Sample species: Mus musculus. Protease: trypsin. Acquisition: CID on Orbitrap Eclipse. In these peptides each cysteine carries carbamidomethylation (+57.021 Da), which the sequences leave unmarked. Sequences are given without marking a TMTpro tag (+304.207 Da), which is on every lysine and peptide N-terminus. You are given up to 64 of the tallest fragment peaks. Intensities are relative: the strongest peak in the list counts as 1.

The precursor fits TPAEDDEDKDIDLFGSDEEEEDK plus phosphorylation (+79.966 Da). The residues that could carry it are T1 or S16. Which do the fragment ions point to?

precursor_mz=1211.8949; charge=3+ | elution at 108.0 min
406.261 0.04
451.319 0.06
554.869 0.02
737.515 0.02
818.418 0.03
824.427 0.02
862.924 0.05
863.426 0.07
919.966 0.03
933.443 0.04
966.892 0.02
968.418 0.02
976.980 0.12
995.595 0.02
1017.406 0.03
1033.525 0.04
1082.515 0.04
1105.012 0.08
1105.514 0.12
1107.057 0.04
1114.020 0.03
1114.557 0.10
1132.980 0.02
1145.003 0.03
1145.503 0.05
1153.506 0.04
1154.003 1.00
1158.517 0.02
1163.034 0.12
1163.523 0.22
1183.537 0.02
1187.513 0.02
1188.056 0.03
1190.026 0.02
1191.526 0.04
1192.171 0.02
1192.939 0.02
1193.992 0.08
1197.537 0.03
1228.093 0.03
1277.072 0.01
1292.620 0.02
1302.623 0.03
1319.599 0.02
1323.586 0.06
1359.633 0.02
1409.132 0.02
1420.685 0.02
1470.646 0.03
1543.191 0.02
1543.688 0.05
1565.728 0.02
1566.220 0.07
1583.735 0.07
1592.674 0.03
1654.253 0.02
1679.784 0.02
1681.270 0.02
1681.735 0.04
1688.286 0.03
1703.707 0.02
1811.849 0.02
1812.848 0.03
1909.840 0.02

The peptide is TPAEDDEDKDIDLFGS(ph)DEEEEDK, with the modification on S16. S16, not T1, is consistent with b10++ at 862.924, b12++ at 976.980 and b14++ at 1107.057.

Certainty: 99%
Fragment matches: b1 at 406.261, y1 at 451.319, b5 at 818.418, y4 at 824.427, b10++ at 862.924, b10++ isotope at 863.426, b6 at 933.443, b12++ at 976.980, b13++ at 1033.525, y6 at 1082.515, b14++ at 1107.057, y7 at 1197.537, y9-H3PO4 at 1323.586, y18-H3PO4++ at 1359.633, y10-H3PO4 at 1470.646, b22-H3PO4++ at 1543.191, b22-H3PO4++ isotope at 1543.688, y22-H3PO4++ at 1565.728, y22-H3PO4++ isotope at 1566.220, y11-H3PO4 at 1583.735, y13-H3PO4 at 1811.849, y13-H3PO4 isotope at 1812.848, y13 at 1909.840